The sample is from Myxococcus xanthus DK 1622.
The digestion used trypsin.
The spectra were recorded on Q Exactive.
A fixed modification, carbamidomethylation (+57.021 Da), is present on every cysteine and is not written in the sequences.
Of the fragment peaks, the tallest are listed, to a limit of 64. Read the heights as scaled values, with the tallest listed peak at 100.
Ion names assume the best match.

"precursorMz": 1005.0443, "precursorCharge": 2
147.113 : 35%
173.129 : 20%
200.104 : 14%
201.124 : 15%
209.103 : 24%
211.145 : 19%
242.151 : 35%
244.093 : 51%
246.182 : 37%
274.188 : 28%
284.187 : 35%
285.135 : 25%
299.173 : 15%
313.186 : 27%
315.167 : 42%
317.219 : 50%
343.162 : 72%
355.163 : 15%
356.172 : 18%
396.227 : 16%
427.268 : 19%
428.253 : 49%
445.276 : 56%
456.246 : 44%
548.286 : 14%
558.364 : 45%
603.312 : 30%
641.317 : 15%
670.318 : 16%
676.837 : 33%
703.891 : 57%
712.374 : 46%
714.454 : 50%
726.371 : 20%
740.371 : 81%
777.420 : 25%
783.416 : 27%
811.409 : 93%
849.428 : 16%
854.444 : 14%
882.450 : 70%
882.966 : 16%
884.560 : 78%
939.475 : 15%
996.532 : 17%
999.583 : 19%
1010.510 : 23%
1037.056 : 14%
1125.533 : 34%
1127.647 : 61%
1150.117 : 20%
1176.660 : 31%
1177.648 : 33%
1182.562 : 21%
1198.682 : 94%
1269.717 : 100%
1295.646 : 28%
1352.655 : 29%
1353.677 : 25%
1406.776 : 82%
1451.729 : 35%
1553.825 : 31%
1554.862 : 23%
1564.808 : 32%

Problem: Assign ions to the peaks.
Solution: 147.113 y1 | 246.182 y2 | 317.219 y3 | 445.276 y4 | 558.364 y5 | 714.454 y7 | 884.560 y9 | 999.583 y10 | 1127.647 y12 | 1198.682 y13 | 1269.717 y14 | 1406.776 y15 | 703.891 y15++ | 1553.825 y16 | 777.420 y16++ | 244.093 b3 | 343.162 b4 | 456.246 b5 | 603.312 b6 | 740.371 b7 | 811.409 b8 | 882.450 b9 | 939.475 b10 | 1010.510 b11 | 1125.533 b12 | 1182.562 b13 | 1295.646 b14 | 1352.655 b15 | 676.837 b15++ | 1451.729 b16 | 726.371 b16++ | 1564.808 b17 | 427.268 y4-H2O | 428.253 y4-NH3 | 315.167 a4 | 712.374 a7 | 783.416 a8 | 996.532 prec-NH3++ | 200.104 int. QA | 209.103 int. HA | 242.151 int. IQ | 285.135 int. FH | 299.173 int. QAV | 313.186 int. IQA | 356.172 int. FHA

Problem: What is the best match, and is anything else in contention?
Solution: GADVLFHAAGADGIGVIQAVK
Estimated confidence: 0.99

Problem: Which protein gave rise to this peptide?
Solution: Lipoprotein, BMP family (MXAN_5711, Q1D0H4), residues 264 to 284.

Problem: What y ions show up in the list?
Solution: y1, y2, y3, y4, y5, y7, y9, y10, y12, y13, y14, y15 and y16.

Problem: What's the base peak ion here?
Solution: The annotation at m/z 1269.717 is y14, which stands for the last 14 residues (AAGADGIGVIQAVK), charge 1+.